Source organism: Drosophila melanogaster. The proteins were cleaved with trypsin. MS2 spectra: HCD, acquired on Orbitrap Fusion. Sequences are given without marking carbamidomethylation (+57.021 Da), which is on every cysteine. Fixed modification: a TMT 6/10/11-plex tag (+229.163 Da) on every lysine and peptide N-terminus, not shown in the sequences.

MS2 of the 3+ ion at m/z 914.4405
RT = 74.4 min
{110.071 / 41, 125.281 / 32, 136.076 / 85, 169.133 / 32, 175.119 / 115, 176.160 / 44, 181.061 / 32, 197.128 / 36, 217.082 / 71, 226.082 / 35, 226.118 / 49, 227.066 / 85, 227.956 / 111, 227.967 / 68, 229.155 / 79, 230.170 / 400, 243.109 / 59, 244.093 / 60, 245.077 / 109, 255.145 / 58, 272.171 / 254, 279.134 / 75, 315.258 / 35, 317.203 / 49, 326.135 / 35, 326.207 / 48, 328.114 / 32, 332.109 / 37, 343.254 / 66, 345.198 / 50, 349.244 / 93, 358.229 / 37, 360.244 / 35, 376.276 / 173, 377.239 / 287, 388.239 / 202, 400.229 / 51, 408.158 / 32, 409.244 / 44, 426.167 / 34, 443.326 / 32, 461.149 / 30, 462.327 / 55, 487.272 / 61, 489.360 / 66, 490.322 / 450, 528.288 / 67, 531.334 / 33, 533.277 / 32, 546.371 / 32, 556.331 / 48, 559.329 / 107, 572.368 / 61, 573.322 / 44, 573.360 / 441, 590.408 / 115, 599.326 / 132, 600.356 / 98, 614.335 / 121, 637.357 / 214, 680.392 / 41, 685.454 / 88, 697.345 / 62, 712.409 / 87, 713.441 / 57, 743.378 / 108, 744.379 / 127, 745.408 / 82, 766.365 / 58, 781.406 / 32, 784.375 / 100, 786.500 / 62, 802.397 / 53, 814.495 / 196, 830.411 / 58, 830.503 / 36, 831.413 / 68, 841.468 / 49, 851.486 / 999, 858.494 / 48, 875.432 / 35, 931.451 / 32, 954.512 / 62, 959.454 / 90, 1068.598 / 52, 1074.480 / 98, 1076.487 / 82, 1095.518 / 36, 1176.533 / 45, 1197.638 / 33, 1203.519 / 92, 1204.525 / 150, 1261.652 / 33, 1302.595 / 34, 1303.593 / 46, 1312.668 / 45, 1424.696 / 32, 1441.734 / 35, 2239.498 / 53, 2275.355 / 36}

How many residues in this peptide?
It contains 22 residues.

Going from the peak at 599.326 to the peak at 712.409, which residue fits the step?
Between the peaks lies a gap of 113.083, matching leucine or isoleucine (L/I), for which the residue mass is 113.084.

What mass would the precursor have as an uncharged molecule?
The calculation (m/z − 1.00728) × 3 returns 2740.300 Da.

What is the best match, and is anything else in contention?
SAPEESEDEVQDELNQLAQQPR
Confidence: confident
Next best: none in contention

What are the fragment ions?
cleaved tag = 230.170, y2+ = 272.171, b2+ = 388.239, y5+ = 599.326, b4+ = 614.335, y1+ = 175.119, b5+ = 743.378, b8+ = 1074.480, b9+ = 1203.519, b7+ = 959.454, y6+ = 712.409, y4+ = 528.288, y8+ = 954.512, y2-NH3+ = 255.145, b6+ = 830.411, y3+ = 400.229, b1+ = 317.203, b10+ isotope = 1303.593, internal SED = 332.109, a2+ = 360.244, b10+ = 1302.595, a7+ = 931.451, internal ESED = 461.149

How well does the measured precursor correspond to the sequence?
+0.2 ppm, based on a calculated m/z of 914.4403.